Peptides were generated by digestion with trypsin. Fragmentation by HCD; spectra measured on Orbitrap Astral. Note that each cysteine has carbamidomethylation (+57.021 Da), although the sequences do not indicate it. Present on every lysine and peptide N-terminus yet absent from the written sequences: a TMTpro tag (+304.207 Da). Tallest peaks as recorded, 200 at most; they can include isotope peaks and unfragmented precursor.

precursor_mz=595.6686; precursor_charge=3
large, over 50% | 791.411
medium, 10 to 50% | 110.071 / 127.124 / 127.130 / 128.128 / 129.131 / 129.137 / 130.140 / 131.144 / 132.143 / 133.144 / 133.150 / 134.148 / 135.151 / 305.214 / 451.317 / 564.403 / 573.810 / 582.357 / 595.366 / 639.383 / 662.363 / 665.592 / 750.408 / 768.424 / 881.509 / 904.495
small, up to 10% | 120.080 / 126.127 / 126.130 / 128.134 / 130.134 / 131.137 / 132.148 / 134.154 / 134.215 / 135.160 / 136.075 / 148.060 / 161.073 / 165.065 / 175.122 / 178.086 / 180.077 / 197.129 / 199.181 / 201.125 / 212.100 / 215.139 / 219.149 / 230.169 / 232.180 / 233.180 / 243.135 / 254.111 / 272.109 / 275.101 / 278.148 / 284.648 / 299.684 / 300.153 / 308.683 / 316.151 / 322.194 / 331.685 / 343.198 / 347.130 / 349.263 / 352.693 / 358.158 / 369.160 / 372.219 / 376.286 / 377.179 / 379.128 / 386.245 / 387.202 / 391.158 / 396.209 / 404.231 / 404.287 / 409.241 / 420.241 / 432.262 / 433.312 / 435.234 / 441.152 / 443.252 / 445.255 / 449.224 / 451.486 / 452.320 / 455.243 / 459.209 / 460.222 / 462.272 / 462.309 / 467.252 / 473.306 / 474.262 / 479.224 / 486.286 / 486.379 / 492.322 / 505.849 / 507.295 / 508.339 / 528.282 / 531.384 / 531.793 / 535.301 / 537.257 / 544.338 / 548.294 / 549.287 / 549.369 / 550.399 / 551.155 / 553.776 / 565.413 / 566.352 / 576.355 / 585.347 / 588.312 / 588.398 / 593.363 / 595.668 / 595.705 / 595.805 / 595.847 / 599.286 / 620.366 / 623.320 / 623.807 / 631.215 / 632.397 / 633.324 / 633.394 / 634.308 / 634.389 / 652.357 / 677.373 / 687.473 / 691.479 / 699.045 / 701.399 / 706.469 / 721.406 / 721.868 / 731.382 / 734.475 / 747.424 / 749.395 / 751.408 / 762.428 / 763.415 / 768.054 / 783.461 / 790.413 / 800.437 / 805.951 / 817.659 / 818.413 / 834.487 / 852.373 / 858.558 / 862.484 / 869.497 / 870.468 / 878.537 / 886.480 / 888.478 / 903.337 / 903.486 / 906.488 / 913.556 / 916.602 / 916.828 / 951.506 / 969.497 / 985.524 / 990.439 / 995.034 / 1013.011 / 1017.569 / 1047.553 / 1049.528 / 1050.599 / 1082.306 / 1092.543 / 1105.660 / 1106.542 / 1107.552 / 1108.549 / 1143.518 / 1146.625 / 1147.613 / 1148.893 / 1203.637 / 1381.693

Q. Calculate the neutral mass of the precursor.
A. The expression (m/z − 1.00728) × 3 evaluates to 1783.984 Da.

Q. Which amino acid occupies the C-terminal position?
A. Lysine, i.e. K.

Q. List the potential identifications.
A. DELEIIEGMK (99%)

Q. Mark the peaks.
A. 451.317 -> y1, 582.357 -> y2, 639.383 -> y3, 768.424 -> y4, 881.509 -> y5, 420.241 -> b1, 549.287 -> b2, 662.363 -> b3, 791.411 -> b4, 904.495 -> b5, 1017.569 -> b6, 1146.625 -> b7, 1203.637 -> b8, 433.312 -> y1-H2O, 750.408 -> y4-H2O, 886.480 -> b5-H2O, 763.415 -> a4, 595.668 -> precursor^3, 215.139 -> int(EL-CO), 243.135 -> int(EL), 300.153 -> int(IEG), 305.214 -> whole tag, 126.127 -> tag reporter, 126.130 -> tag reporter, 127.124 -> tag reporter, 127.130 -> tag reporter, 128.128 -> tag reporter, 128.134 -> tag reporter, 129.131 -> tag reporter, 129.137 -> tag reporter, 130.134 -> tag reporter, 130.140 -> tag reporter, 131.137 -> tag reporter, 131.144 -> tag reporter, 132.143 -> tag reporter, 132.148 -> tag reporter, 133.144 -> tag reporter, 133.150 -> tag reporter, 134.148 -> tag reporter, 134.154 -> tag reporter, 135.151 -> tag reporter, 135.160 -> tag reporter, 452.320 -> y1+i, 751.408 -> y4-H2O+i

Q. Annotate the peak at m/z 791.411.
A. m/z 791.411: b4, the first 4 residues (DELE), charge 1+.

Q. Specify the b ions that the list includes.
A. b1, b2, b3, b4, b5, b6, b7 and b8.